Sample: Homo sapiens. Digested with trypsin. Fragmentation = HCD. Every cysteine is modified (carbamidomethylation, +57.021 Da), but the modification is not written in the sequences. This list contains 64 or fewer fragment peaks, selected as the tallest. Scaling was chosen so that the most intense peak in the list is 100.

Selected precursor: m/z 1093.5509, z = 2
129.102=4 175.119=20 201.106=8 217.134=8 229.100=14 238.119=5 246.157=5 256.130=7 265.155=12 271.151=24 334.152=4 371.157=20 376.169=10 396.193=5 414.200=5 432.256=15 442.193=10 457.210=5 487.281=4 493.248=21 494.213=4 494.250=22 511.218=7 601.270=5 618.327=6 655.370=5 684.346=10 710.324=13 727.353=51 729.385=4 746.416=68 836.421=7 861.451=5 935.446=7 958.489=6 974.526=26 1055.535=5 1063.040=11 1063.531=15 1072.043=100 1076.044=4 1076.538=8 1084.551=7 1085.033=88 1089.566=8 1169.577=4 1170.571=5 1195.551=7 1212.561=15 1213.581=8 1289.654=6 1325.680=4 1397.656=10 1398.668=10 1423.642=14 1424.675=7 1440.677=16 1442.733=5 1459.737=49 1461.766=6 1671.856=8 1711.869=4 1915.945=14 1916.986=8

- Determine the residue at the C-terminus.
  R, arginine.

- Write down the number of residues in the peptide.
  The peptide is 20 residues long.

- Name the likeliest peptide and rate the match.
  - [+43.0058]-ARPFPDGLAEDIDKGEVSAR: near certain, 99%

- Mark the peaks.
  y1 +R = 175.119, y2 +A = 246.157, y4 +VS = 432.256, y6 +GE = 618.327, y7 +K = 746.416, y8 +D = 861.451, y9 +I = 974.526, y10 +D = 1089.566, y12 +AE = 1289.654, y14 +GL = 1459.737, y16++ +PD = 836.421, y18 +PF = 1915.945, y18++ = 958.489, b2 +[+43.0058]-AR = 271.151, b6 = 727.353, b11 = 1212.561, b13 +ID = 1440.677, y7-NH3 = 729.385, y14-NH3 = 1442.733, b6-NH3 = 710.324, b11-NH3 = 1195.551, b13-NH3 = 1423.642, precursor-H2O++ = 1084.551, precursor-NH3++ = 1085.033, internal PFPD = 457.210